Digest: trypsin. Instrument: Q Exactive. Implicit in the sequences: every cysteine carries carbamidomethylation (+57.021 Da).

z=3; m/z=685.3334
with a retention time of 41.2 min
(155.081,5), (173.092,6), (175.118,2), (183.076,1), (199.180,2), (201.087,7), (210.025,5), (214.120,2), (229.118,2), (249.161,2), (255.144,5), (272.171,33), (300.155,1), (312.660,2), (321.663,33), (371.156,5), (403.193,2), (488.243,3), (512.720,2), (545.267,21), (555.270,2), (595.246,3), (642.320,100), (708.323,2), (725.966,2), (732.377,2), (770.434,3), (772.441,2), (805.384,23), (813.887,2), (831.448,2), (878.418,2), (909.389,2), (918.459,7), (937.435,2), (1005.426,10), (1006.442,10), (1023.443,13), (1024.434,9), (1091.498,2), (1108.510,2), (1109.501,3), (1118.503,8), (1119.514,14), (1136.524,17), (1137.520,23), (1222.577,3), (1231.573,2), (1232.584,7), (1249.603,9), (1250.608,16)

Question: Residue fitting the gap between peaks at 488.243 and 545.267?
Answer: With a residue mass of 57.021, glycine (G) matches the gap of 57.024.

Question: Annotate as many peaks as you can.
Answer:
642.320  y6
321.663  y6 2+
272.171  y2
1137.520  b10 M+1
805.384  y7
545.267  y5
1136.524  b10
1023.443  b9
1005.426  b9-H2O
1249.603  b11
1118.503  b10-H2O
201.087  b2
918.459  y8
1232.584  b11-NH3
173.092  a2
255.144  y2-NH3
155.081  internal-PG
371.156  internal-PGSE
488.243  y4
229.118  internal-VE
175.118  y1
909.389  b8
403.193  y7 2+
312.660  y6-H2O 2+
300.155  b3
183.076  b2-H2O

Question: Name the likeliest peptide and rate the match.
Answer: EAVEIDHDNLLYPGSEPR, probability 99%

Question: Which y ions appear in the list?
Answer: y1, y2, y4, y5, y6, y7 and y8.

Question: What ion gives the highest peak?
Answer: m/z 642.320 is labelled y6, which refers to the last 6 residues (PGSEPR), charge 1+.

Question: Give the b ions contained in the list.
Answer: b2, b3, b8, b9, b10 and b11.

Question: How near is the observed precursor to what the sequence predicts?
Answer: The error is +1.5 ppm, given a calculated m/z of 685.3324.